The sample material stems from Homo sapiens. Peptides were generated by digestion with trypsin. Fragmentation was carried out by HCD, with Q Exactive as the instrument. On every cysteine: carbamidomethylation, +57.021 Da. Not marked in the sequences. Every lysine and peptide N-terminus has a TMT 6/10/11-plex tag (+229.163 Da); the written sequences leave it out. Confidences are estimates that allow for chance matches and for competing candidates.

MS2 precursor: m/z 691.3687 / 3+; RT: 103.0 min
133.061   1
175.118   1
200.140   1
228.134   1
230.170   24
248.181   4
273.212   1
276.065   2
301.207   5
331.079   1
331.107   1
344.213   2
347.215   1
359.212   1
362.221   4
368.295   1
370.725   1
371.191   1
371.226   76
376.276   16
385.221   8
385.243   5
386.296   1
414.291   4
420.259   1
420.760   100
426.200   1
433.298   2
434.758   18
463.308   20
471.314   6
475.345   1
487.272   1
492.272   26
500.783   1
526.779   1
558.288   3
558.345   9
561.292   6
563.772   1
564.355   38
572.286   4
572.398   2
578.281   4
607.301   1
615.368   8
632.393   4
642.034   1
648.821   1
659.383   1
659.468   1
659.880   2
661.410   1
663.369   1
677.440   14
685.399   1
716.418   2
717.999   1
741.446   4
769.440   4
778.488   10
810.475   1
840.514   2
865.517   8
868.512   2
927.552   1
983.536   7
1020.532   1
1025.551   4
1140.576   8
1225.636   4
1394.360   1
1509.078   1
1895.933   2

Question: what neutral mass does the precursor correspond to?
Computed: 2071.084 Da. Method: (m/z − 1.00728) × 3.

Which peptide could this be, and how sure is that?
1) ALGSGM[+15.9949]AVDCSTLTSK (probable, 90%)

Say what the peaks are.
- y1, 376.276
- y2, 463.308
- y3, 564.355
- y4, 677.440
- y5, 778.488
- y6, 865.517
- y7, 1025.551
- y8, 1140.576
- b1, 301.207
- b2, 414.291
- b3, 471.314
- b4, 558.345
- b5, 615.368
- b7-CH4SO, 769.440
- b8-CH4SO, 868.512
- b9-CH4SO, 983.536
- a1, 273.212
- a2, 386.296
- intact tag, 230.170

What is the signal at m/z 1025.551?
Peak m/z 1025.551 -> y7: the last 7 residues (CSTLTSK), charge 1+.

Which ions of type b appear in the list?
b1, b2, b3, b4 and b5.